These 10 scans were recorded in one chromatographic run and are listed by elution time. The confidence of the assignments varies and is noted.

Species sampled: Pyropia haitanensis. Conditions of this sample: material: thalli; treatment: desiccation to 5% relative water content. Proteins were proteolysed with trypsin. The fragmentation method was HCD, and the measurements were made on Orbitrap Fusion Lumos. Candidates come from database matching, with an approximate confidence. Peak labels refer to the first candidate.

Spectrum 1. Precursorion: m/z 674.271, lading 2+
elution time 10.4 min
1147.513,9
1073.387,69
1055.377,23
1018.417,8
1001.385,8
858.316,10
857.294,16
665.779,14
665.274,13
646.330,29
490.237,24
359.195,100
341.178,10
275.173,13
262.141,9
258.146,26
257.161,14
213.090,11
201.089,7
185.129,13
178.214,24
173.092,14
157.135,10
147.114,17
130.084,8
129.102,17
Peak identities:
  129.10 y1-18
  130.08 y1-17
  147.11 y1
  173.09 a2
  201.09 b2
  257.16 y2-18
  258.15 y2-17
  275.17 y2
  665.27 precursor-18^2+
  665.78 precursor-18^2+ 13C
  857.29 b7
  1001.39 y8-17
  1018.42 y8
  1055.38 b9-18
  1073.39 b9
Sequence: EAEENFDTDQK and a sodium ion in place of a proton (+21.982 Da), position not fixed by the fragments [probable, 90%]
Observed mass: 1346.527 Da

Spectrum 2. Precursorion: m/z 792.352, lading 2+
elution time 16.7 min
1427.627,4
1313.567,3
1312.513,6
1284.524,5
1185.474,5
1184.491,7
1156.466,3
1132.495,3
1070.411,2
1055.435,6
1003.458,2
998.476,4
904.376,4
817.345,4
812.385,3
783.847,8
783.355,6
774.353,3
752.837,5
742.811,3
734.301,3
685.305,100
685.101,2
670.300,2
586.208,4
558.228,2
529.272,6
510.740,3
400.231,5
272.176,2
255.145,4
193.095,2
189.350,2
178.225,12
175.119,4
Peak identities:
  175.12 y1
  255.15 y2-17
  272.18 y2
  400.23 y3
  529.27 y4
  586.21 b5
  734.30 y13-17^2+
  742.81 y13^2+
  783.36 precursor-18^2+
  783.85 precursor-17^2+
  812.39 y7
  998.48 y9
  1055.44 b10
  1184.49 b11
  1312.51 b12
Sequence: VDGYEVSPGEEQPR with a sodium ion in place of a proton (+21.982 Da) (unlocalised) [probable, 90%]
Observed mass: 1582.689 Da

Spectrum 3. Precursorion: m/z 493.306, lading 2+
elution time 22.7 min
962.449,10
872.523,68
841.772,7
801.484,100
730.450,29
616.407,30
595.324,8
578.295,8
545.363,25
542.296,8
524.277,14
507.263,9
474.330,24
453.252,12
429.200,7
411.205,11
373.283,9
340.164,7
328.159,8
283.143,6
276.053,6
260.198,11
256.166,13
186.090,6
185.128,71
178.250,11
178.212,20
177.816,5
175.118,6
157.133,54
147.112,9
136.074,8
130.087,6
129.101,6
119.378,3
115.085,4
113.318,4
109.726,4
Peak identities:
  130.09 y1-17
  147.11 y1
  157.13 a2
  185.13 b2
  256.17 b3
  260.20 y2
  373.28 y3
  474.33 y4
  545.36 y5
  595.32 b7-18
  616.41 y6
  730.45 y7
  801.48 y8
  872.52 y9
Sequence: IAANAATIIK [secure, 99%]
PTMs: none | Chemical formula: C44H80N12O13 | Observed mass: 984.597 Da

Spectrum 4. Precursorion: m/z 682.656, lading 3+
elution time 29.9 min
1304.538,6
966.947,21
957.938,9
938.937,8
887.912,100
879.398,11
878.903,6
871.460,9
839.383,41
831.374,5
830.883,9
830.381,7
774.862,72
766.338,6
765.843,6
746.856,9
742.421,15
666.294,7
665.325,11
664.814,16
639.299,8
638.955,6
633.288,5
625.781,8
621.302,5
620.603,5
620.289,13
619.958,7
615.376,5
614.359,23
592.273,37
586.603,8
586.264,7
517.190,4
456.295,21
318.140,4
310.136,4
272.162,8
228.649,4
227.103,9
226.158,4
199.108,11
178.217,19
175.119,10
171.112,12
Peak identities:
  171.11 b2
  175.12 y1
  199.11 internal TP
  227.10 internal PE
  228.65 y4^2+
  272.16 b3
  456.30 y4
  592.27 y17^3+
  614.36 y6
  621.30 y12^2+
  664.81 y13^2+
  742.42 y7
  765.84 y15-18^2+
  766.34 y15-17^2+
  774.86 y15^2+
  830.38 y16-18^2+
  830.88 y16-18^2+ 13C
  839.38 y16^2+
  878.90 y17-18^2+
  879.40 y17-17^2+
  887.91 y17^2+
  957.94 y19-18^2+
  966.95 y19^2+
  1304.54 b13
Sequence: LGTPEGYSGYGAEQGTPALR plus a sodium ion in place of a proton (+21.982 Da), site not determined [probable, 90%]
Observed mass: 2044.946 Da

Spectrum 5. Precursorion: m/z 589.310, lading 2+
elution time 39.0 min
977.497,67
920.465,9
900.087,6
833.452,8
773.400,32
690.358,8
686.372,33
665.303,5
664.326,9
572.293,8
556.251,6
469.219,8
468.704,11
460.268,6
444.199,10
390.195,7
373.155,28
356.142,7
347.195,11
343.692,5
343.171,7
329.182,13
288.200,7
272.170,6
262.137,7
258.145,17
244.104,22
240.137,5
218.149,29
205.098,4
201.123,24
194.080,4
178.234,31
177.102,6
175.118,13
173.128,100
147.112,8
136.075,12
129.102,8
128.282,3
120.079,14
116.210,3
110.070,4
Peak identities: no assignments
Sequence: unassigned
Observed mass: 1176.605 Da

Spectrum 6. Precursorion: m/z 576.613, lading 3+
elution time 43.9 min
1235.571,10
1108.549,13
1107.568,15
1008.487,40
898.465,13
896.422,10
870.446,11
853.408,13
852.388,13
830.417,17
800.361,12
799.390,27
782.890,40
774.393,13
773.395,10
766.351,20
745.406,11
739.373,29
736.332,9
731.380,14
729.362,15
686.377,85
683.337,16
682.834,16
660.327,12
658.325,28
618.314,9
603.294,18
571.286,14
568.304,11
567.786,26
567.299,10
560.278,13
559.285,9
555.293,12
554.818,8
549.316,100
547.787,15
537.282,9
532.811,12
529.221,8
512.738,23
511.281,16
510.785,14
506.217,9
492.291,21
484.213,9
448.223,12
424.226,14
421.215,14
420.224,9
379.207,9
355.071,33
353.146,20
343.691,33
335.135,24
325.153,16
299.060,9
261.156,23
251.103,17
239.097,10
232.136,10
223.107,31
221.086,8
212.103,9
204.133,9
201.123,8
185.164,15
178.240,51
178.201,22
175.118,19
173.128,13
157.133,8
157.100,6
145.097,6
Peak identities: no assignments
Sequence: unassigned
Observed mass: 1726.817 Da

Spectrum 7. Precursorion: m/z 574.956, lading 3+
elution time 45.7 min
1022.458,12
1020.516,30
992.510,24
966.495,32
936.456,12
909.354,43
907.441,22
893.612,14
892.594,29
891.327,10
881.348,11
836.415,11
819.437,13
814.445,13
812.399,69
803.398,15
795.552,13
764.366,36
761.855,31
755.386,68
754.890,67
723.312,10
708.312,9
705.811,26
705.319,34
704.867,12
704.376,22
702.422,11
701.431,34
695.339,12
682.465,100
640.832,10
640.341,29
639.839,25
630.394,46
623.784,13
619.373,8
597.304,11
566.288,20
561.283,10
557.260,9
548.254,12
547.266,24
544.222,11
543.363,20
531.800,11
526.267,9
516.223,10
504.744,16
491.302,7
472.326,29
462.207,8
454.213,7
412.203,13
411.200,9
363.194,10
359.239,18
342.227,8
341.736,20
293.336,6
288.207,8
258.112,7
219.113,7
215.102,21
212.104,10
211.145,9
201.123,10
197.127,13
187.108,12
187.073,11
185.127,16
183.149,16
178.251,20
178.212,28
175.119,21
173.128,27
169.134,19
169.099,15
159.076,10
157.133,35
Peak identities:
  175.12 y1
  187.11 a2
  215.10 b2
  288.21 y2
  359.24 y3
  472.33 y4
  531.80 y10^2+
  543.36 y5
  630.39 y6
  639.84 y12^2+
  640.34 y12^2+ 13C
  701.43 y7
  754.89 y14^2+
  755.39 y14^2+ 13C
  803.40 y15-18^2+
  812.40 y15^2+
  881.35 a8
  891.33 b8-18
  909.35 b8
Sequence: VDTESEPELASALAIR plus a sodium ion in place of a proton (+21.982 Da), site not determined [probable, 90%]
Observed mass: 1721.846 Da

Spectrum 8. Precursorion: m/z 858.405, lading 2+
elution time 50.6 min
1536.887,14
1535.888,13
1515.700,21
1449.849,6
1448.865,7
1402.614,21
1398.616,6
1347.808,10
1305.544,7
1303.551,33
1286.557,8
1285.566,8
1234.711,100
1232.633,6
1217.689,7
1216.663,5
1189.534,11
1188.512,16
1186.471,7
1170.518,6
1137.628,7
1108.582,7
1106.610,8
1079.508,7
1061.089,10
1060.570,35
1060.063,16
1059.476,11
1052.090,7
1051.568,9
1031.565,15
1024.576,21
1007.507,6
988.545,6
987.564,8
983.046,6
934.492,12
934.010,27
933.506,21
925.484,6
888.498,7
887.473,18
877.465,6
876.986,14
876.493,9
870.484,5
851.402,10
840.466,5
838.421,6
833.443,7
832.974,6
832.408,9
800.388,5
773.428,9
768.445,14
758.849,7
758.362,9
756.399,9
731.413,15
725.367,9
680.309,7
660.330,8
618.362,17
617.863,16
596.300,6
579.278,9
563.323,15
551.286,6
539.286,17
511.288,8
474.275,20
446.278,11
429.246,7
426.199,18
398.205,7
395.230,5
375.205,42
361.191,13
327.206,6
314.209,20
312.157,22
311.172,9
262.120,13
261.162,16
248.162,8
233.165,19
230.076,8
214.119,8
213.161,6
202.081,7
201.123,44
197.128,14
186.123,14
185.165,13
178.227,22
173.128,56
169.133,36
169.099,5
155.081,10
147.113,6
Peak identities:
  173.13 a2
  201.12 b2
  314.21 b3
  758.36 y13^2+
  851.40 b8
  1059.48 y9
  1079.51 b10
  1170.52 y10-18
  1188.51 y10
  1303.55 y11
  1402.61 y12
  1515.70 y13
Sequence: TVLVDEGDLDKEFDV plus a sodium ion in place of a proton (+21.982 Da), site not determined [uncertain, 40%]; alternatively something unlisted [uncertain, 60%]
Observed mass: 1714.795 Da

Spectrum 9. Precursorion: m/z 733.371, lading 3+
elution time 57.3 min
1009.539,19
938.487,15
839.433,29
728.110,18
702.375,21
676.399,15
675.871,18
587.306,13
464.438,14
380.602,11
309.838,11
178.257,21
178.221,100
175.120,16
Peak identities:
  175.12 y1
  675.87 y12^2+
  702.38 y6
  839.43 y7
  1009.54 y9
Sequence: ESSNNAMLLDLAVHDIDLAR as its M+1 isotope [probable, 90%]
PTMs: none | Chemical formula: C92H153N27O33S | Observed mass: 2197.091 Da (M+1 peak)

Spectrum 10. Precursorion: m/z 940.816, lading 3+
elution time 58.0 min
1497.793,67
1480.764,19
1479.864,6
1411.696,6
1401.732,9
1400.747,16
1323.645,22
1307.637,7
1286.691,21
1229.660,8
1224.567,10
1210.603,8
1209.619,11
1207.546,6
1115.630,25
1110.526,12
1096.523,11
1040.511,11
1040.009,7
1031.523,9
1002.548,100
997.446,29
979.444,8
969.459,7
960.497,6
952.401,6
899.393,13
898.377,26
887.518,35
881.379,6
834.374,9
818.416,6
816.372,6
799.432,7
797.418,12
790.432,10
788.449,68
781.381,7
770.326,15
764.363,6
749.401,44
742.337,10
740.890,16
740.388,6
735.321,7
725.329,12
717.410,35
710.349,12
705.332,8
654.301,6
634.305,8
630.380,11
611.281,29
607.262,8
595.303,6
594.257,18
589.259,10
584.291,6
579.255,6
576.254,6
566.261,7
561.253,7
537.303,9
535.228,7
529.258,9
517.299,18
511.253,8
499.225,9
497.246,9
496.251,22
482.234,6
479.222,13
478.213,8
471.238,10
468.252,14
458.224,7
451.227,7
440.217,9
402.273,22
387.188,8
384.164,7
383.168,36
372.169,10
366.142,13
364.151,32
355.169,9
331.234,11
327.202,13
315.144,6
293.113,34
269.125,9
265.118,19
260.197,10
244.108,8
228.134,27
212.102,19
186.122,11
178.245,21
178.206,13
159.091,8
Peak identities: no assignments
Sequence: unassigned
Observed mass: 2819.426 Da